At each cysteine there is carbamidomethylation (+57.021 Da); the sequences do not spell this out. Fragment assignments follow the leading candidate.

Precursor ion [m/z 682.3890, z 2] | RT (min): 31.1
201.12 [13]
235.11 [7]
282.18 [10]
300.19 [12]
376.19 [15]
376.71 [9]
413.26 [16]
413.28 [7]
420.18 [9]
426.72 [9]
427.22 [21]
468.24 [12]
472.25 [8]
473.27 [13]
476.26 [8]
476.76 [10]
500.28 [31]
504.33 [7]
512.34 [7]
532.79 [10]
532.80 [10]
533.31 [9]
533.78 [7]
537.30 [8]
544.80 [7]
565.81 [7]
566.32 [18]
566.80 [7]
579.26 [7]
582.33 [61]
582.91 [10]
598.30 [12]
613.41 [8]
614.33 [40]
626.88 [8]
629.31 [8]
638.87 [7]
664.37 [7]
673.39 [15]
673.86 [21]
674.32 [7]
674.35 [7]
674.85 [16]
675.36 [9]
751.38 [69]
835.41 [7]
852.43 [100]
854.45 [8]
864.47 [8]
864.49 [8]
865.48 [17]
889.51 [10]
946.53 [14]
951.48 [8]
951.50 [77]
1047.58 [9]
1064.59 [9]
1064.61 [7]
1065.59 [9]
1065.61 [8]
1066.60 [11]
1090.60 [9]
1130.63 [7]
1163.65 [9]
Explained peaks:
852.43,y_7
951.50,y_8
751.38,y_6
582.33,y_10^2
614.33,y_5
500.28,y_4
673.39,parent-H2O^2
376.19,y_6^2
201.12,b_2
300.19,b_3
1066.60,y_9 iso2
532.80,y_9^2
282.18,b_3-H2O
1163.65,y_10
1090.60,b_10
1047.58,y_9-NH3
1065.59,y_9 iso1
426.72,y_7^2
1064.59,y_9
476.26,y_8^2
864.49,b_8
413.28,b_4
512.34,b_5
638.87,y_11^2
835.41,y_7-NH3
Possible sequences:
1. SIVIVTHNPEVR - high
Cleavages seen: 9 of 11
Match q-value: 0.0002
Neutral mass: 1362.763 Da
Order not fixed by the main ion series: P9-E10, V11-R12

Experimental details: Derived from Candidatus Lokiarchaeum ossiferum. Sample conditions: material: formaldehyde-crosslinked cell lysate; treatment: IgG beads (control); extract: immunoprecipitation, on-bead digest. Cleaved with trypsin. Acquisition instrument: timsTOF HT.